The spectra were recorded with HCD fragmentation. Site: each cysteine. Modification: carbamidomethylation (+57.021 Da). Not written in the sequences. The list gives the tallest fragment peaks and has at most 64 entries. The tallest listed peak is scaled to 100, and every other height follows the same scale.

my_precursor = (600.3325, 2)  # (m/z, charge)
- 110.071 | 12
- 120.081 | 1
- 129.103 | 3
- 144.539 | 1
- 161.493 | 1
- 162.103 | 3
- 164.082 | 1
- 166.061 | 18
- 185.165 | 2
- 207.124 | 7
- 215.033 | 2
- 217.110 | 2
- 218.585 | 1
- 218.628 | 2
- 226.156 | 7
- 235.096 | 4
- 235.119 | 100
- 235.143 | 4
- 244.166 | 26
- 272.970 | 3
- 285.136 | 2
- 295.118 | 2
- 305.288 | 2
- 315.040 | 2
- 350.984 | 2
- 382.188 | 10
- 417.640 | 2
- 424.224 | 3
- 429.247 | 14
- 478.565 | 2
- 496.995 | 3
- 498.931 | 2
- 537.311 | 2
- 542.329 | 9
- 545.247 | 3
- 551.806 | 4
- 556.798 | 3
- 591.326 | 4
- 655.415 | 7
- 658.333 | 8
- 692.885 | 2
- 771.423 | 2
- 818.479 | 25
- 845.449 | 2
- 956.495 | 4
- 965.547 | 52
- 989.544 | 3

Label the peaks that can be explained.
b2 (235.119), y8 (965.547), y2 (244.166), y7 (818.479), y4 (429.247), imm(H) (110.071), b3 (382.188), y5 (542.329), b5 (658.333), y6 (655.415), a2 (207.124), y2-H2O (226.156), y9++ (551.806), p-H2O++ (591.326), b8 (956.495), b4 (545.247), int. FYI (424.224), y1-H2O (129.103), b2-H2O (217.110), b6 (771.423), int. FYII (537.311), int. HF (285.136), imm(F) (120.081)

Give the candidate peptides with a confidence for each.
PHFYIIGQPK [high, 99%]

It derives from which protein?
Carbohydrate sulfotransferase 15 (CHST15, Q7LFX5), residues 254 to 263.

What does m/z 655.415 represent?
The identity of the m/z 655.415 peak is y6: the last 6 residues (IIGQPK), charge 1+.

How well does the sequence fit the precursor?
With a calculated m/z of 600.3322, the error comes to +0.5 ppm.

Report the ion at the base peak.
m/z 235.119 represents b2, namely the first 2 residues (PH), charge 1+.